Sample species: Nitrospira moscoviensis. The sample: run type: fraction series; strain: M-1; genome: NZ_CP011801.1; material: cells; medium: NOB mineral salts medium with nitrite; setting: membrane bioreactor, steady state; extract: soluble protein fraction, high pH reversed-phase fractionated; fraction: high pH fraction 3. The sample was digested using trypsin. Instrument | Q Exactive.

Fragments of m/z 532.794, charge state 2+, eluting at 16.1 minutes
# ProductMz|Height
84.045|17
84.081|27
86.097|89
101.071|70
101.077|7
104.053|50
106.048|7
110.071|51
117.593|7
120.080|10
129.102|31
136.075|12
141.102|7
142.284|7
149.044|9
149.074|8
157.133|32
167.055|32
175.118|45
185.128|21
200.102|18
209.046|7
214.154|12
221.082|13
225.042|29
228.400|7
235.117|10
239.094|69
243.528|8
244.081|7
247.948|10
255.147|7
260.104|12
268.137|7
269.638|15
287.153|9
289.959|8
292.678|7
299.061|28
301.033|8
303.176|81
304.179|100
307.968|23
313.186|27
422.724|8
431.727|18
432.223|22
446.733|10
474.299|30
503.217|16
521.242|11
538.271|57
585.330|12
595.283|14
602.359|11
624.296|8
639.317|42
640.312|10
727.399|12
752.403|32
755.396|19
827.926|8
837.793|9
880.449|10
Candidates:
  LAQLTPHER (confidence 99%)
PTMs: none
Monoisotopic mass: 1063.5774 Da
Intensity explained: 39%
Cleavages seen: 5 of 8
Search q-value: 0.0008
Species: Nitrospira moscoviensis
Neutral mass: 1063.573 Da
Residues the ladder does not order: L1-A2, P6-E8
Matched peaks:
175.118,y1
538.271,y4
269.638,y4^2+
639.317,y5
752.403,y6
185.128,b2
313.186,b3
521.242,y4-NH3
431.727,y7-H2O^2+
432.223,y7-NH3^2+
157.133,a2
84.045,imm. E-H2O
86.097,imm. L/I
101.071,imm. Q
110.071,imm. H